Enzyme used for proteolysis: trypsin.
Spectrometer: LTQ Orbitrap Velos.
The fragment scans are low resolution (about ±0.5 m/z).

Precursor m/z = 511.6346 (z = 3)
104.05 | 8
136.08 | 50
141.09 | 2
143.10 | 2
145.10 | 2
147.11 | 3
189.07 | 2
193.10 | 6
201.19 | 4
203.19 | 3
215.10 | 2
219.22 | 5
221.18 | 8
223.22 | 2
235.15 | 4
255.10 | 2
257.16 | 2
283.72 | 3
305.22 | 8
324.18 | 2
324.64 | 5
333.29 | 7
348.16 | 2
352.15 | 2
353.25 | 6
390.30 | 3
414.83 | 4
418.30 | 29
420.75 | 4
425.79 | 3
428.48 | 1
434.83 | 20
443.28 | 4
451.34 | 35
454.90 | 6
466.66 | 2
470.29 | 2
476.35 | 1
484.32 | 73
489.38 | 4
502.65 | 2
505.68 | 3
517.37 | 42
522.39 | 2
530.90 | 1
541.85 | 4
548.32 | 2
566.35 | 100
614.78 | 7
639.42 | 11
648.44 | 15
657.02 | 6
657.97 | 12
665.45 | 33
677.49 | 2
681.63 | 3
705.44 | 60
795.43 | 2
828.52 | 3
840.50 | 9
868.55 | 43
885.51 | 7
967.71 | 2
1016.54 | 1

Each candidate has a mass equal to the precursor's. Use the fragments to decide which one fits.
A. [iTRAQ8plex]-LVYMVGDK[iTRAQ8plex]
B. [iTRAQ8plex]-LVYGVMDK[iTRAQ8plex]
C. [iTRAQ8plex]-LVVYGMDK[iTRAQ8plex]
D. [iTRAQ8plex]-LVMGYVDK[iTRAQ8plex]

D fits best.

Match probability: 99%
Assigned peaks:
566.35 → y2
484.32 → b6 2+
705.44 → b4
136.08 → imm(Y)
868.55 → b5
517.37 → b2
451.34 → y1
665.45 → y3
418.30 → b1
648.44 → b3
840.50 → a5
104.05 → imm(M)
333.29 → y3 2+
885.51 → y5
353.25 → b4 2+
541.85 → b7 2+
414.83 → y4 2+
443.28 → y5 2+
489.38 → a2
828.52 → y4
390.30 → a1
283.72 → y2 2+
425.79 → b5-H2O 2+
967.71 → b6
1016.54 → y6